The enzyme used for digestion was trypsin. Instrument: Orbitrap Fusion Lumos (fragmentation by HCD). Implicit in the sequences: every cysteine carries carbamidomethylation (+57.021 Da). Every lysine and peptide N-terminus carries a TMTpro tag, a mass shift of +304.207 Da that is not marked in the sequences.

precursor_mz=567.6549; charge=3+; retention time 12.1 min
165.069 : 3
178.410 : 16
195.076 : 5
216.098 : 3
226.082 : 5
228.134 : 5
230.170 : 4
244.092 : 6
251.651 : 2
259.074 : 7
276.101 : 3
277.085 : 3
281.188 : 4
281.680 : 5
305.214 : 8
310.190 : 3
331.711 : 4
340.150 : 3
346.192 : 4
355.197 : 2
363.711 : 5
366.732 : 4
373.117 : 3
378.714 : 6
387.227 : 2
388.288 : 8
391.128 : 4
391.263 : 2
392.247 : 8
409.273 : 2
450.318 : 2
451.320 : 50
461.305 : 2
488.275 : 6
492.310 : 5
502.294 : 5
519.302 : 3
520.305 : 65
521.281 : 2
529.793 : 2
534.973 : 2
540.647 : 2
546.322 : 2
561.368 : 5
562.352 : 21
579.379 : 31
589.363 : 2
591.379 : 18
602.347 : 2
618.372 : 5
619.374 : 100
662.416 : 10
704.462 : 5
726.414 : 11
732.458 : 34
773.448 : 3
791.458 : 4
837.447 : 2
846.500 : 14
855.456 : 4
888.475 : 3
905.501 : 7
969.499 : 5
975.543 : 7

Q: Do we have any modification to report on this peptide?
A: Yes. What should be reported: oxidation on M7.

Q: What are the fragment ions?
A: y1 +K (451.320) | y2 +Q (579.379) | y3 +M[Oxidation] (726.414) | y3++ (363.711) | y4 +E (855.456) | y5 +N (969.499) | b1 +S (392.247) | b2 +Q (520.305) | b3 +V (619.374) | b4 +I (732.458) | b5 +N (846.500) | b6 +E (975.543) | y2-H2O (561.368) | y2-NH3 (562.352) | y2-NH3++ (281.680) | y3-CH4SO (662.416) | y3-CH4SO++ (331.711) | y3-NH3++ (355.197) | y4-CH4SO (791.458) | y4-H2O (837.447) | y5-CH4SO (905.501) | b2-H2O (502.294) | b3-NH3 (602.347) | a2 (492.310) | a3 (591.379) | a4 (704.462) | prec-CH4SO+++ (546.322) | int(NE-CO) (216.098) | int(NE-H2O) (226.082) | int(QV) (228.134) | int(NE) (244.092) | int(EM[Oxidation]-H2O) (259.074) | int(M[Oxidation]Q) (276.101) | int(EM[Oxidation]) (277.085) | int(NEM[Oxidation]-H2O) (373.117) | int(NEM[Oxidation]) (391.128) | intact tag (305.214)

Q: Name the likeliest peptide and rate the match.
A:
  SQVINEM[Oxidation]QK | high, 99%